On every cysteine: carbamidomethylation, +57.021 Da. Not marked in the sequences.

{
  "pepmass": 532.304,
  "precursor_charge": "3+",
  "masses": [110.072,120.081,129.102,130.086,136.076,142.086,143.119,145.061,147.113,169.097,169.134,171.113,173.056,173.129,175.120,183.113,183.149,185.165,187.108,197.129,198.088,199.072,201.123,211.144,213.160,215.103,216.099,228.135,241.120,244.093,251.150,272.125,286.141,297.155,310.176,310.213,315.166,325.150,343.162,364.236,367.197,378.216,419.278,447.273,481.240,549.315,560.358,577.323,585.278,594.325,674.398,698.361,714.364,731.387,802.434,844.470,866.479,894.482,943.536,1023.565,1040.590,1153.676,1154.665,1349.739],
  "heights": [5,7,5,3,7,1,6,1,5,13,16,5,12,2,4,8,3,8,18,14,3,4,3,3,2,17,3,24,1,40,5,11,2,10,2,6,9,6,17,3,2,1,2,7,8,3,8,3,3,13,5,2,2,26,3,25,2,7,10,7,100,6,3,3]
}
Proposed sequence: VDGAVLPVLHLNGYK
Est. probability: 99%
Molecular formula: C74H119N19O20 | Calculated monoisotopic mass: 1593.8879 Da | Backbone bonds with an ion: 13 of 14 | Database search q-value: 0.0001 | Protein's organism: Verticillium dahliae | Precursor neutral mass: 1593.890 Da | Order not shown by the fragments: V1-D2
Annotated peaks:
- 1040.590: y9+
- 244.093: int(DGA)
- 731.387: y6+
- 844.470: y7+
- 228.135: int(LN)
- 187.108: a2+
- 215.103: b2+
- 343.162: b4+
- 169.134: int(PV-CO)
- 197.129: int(PV)
- 594.325: y5+
- 173.056: int(DG)
- 272.125: b3+
- 943.536: y8+
- 315.166: a4+
- 481.240: y4+
- 185.165: int(VL-CO)
- 560.358: int(PVLHL)
- 447.273: int(PVLH)
- 1023.565: y9-NH3+
- 136.076: immonium Y
- 1153.676: y10+
- 325.150: b4-H2O+
- 310.213: int(VLP)
- 143.119: int(AV-CO)
- 147.113: y1+
- 129.102: y1-H2O+
- 251.150: int(LH)
- 110.072: immonium H
- 171.113: int(AV)
- 674.398: int(PVLHLN)
- 130.086: y1-NH3+
- 211.144: int(LP)
- 183.149: int(LP-CO)
- 364.236: int(LHL)
- 310.176: y2+
- 367.197: y3+
- 714.364: y6-NH3+
- 213.160: int(VL)
- 145.061: int(DG-CO)

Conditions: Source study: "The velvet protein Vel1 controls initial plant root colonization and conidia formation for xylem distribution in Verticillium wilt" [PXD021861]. Organism: Verticillium dahliae JR2. Conditions of this sample: strain: JR2; material: mycelium; medium: potato dextrose medium; time: 72 h growth; extract: GFP-Trap affinity pull-down. Protease used: trypsin. Tandem mass spectra were obtained on Q Exactive HF. Note that fragments of known charge are reported as if singly charged.